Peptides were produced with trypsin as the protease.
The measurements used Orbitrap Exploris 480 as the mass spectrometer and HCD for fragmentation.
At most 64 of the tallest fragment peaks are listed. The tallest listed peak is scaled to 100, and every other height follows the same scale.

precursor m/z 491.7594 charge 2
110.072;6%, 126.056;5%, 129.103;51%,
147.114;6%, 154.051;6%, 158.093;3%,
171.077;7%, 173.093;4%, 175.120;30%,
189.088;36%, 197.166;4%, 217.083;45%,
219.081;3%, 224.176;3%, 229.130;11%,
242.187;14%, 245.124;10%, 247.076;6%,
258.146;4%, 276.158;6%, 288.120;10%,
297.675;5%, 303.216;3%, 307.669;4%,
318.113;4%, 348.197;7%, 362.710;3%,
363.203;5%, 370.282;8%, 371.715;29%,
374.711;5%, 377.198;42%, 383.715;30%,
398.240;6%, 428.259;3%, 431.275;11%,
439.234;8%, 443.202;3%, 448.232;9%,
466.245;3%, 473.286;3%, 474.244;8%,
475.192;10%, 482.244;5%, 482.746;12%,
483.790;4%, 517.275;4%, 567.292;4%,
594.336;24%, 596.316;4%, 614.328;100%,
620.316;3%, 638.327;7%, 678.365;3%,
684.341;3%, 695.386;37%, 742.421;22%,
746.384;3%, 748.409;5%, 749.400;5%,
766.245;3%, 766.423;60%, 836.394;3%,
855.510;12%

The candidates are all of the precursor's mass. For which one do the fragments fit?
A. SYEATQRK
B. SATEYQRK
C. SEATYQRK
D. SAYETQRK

Choice C (SEATYQRK). Matched fragment ions of the b and y series: 5 for A, 7 for B, 13 for C and 5 for D.

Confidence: probable, 90%
Peak labels:
y1-H2O	129.103
y1	147.114
internal AT	173.093
a2	189.088
b2	217.083
b3	288.120
y4++	297.675
y2	303.216
y5++	348.197
y6-H2O++	374.711
y6++	383.715
y3	431.275
y7-H2O++	439.234
y7++	448.232
precursor-H2O++	482.746
y4	594.336
y5-NH3	678.365
y5	695.386
y6-H2O	748.409
y6-NH3	749.400
y6	766.423
b7	836.394
Probably mixed in: KLKPTSPGR (2+), giving y1 175.120, b2 242.187, b3 370.282, y5 517.275, y6 614.328, y7 742.421, y8 855.510